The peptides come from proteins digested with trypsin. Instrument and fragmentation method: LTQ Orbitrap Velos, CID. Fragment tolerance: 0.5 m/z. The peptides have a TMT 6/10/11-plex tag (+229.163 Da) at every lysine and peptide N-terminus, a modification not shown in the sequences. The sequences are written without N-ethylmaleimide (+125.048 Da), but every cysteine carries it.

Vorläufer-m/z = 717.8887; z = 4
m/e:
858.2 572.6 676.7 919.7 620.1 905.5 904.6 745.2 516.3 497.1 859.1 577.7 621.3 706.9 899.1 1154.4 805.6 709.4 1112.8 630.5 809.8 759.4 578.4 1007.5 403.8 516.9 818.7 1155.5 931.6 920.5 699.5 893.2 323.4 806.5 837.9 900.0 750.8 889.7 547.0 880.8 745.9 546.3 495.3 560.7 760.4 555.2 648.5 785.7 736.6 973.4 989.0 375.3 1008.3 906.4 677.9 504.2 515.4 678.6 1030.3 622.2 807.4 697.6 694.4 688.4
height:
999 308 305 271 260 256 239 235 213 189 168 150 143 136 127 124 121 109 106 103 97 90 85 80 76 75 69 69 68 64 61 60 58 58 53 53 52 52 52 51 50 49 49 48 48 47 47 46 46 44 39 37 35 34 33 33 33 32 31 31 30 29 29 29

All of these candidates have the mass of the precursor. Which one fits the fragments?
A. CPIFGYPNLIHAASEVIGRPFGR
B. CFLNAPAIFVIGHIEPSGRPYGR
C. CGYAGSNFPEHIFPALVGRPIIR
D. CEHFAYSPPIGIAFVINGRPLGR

The answer is C, CGYAGSNFPEHIFPALVGRPIIR.

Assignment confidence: 0.99
Matched peaks: 620.1 = y11++, 676.7 = y12++, 745.2 = y13++, 809.8 = y14++, 858.2 = y15++, 572.6 = y15+++, 931.6 = y16++, 515.4 = b2+, 1007.5 = b7+, 1154.4 = b8+, 759.4 = b11++, 973.4 = b15++, 899.1 = b22+++, 694.4 = y6-NH3+, 905.5 = y8-H2O+, 497.1 = b2-H2O+ or y13+++, 906.4 = y8-H2O+ isotope, 1008.3 = b7+ isotope, 1155.5 = b8+ isotope